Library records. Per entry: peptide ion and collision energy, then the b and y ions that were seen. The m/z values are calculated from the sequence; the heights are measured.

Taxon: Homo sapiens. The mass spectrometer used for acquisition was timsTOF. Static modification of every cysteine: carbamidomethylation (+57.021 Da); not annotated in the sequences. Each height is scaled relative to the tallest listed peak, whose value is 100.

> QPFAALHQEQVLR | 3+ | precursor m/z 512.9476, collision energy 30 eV
288.203 (46) = y2
387.271 (41) = y3
455.249 (75) = y7^2
511.791 (50) = y8^2
515.330 (67) = y4
547.309 (87) = y9^2
582.828 (83) = y10^2
628.345 (39) = b6
644.373 (87) = y5
656.362 (100) = y11^2
704.888 (25) = y12^2
765.404 (42) = b7
772.431 (52) = y6
893.463 (35) = b8
909.490 (27) = y7
1022.574 (28) = y8
1093.611 (16) = y9
1311.717 (12) = y11

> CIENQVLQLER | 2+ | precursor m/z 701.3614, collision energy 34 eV
274.122 (52) = b2
304.162 (51) = y2
403.165 (34) = b3
417.246 (83) = y3
517.208 (42) = b4
545.304 (58) = y4
645.266 (100) = b5
658.388 (82) = y5
744.334 (21) = b6
757.457 (35) = y6
885.515 (42) = y7
999.558 (36) = y8
1128.601 (63) = y9
1241.685 (29) = y10

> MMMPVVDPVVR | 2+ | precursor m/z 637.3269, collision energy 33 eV
263.088 (87) = b2
274.187 (35) = y2
394.129 (76) = b3
470.309 (100) = y4
491.181 (32) = b4
585.336 (41) = y5
684.404 (39) = y6
689.318 (38) = b6
783.472 (72) = y7
880.525 (80) = y8
1011.566 (35) = y9
1142.606 (26) = y10

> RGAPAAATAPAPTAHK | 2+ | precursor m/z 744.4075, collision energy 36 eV
285.167 (23) = b3
553.309 (22) = y5
595.331 (17) = b7
624.346 (33) = y6
696.379 (17) = b8
721.399 (24) = y7
767.416 (100) = b9
864.469 (37) = b10
935.506 (32) = b11
1032.558 (34) = b12
1203.648 (42) = y13
1204.643 (24) = b14

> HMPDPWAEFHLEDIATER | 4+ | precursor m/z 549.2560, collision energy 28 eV
269.107 (81) = b2
476.246 (24) = y4
481.186 (77) = b4
542.275 (96) = y9^2
578.239 (36) = b5
589.330 (25) = y5
615.809 (100) = y10^2
704.357 (47) = y6
764.318 (56) = b6
808.889 (92) = y13^2
833.400 (45) = y7
859.885 (46) = b14^2
964.398 (26) = b8
1083.543 (41) = y9

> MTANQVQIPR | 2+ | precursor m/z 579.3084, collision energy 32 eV
233.095 (13) = b2
272.172 (57) = y2
385.256 (33) = y3
418.175 (11) = b4
513.314 (100) = y4
546.234 (20) = b5
612.383 (51) = y5
645.302 (16) = b6
740.441 (17) = y6
773.361 (14) = b7
854.484 (19) = y7
886.445 (20) = b8
925.521 (59) = y8
983.498 (17) = b9
1026.569 (29) = y9

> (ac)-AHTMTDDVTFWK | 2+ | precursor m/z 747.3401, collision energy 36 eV
251.114 (95) = b2
333.192 (23) = y2
352.162 (76) = b3
480.261 (44) = y3
483.202 (100) = b4
581.308 (48) = y4
680.377 (45) = y5
699.277 (33) = b6
795.404 (24) = y6
814.304 (56) = b7
910.430 (54) = y7
1011.478 (33) = y8
1014.420 (22) = b9
1142.519 (60) = y9
1161.488 (32) = b10
1243.566 (26) = y10
1347.567 (24) = b11